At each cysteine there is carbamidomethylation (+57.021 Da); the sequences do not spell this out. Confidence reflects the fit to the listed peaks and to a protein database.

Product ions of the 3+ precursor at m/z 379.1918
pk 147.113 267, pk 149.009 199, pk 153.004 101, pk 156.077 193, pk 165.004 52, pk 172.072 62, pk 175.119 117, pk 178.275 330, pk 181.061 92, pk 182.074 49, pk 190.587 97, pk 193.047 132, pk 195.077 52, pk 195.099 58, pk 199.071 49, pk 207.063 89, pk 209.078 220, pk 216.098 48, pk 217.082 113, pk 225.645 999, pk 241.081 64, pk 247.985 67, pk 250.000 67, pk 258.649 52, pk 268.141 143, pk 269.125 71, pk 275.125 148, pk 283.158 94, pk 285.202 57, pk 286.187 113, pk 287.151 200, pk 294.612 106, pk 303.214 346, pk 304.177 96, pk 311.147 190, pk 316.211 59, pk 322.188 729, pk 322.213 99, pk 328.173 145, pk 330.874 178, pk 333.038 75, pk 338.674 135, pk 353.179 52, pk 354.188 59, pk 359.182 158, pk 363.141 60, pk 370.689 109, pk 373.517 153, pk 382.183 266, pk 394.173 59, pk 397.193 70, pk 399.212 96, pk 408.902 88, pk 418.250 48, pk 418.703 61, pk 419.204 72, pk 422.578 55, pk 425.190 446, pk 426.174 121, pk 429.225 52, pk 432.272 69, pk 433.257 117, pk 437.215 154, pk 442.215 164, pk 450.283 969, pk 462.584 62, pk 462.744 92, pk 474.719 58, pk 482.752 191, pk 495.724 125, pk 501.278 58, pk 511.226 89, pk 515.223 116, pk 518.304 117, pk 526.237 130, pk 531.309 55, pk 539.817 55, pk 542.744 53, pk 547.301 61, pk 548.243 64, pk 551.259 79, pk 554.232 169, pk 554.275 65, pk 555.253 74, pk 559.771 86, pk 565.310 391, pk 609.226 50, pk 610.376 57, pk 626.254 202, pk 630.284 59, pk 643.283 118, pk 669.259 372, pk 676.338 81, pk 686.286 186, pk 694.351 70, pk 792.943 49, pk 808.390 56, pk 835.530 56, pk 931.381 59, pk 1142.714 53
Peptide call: [+43.0058]-QRNEDFRK
Certainty: fairly confident, 85%
Calculated monoisotopic mass: 1134.5530 Da
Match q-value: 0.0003
Precursor neutral mass: 1134.554 Da
Annotated peaks: 147.113 is y1; 303.214 is y2; 450.283 is y3; 225.645 is y3^2; 565.310 is y4; 283.158 is y4^2; 694.351 is y5; 808.390 is y6; 482.752 is y7^2; 172.072 is b1; 328.173 is b2; 442.215 is b3; 686.286 is b5; 285.202 is y2-18; 286.187 is y2-17; 432.272 is y3-18; 433.257 is y3-17; 547.301 is y4-18; 676.338 is y5-18; 338.674 is y5-18^2; 311.147 is b2-17; 156.077 is b2-17^2; 425.190 is b3-17; 554.232 is b4-17; 669.259 is b5-17; 373.517 is precursor-17^3; 304.177 is int FR; 419.204 is int DFR; 515.223 is int RNED; 548.243 is int EDFR

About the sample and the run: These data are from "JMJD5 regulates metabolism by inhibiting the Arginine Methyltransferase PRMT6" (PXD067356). Species listed for the study: Homo sapiens and Mus musculus. The sample: genotype: JMJD5 wild type. For digestion, trypsin was used. Fragmentation by HCD; spectra measured on Orbitrap Fusion Lumos.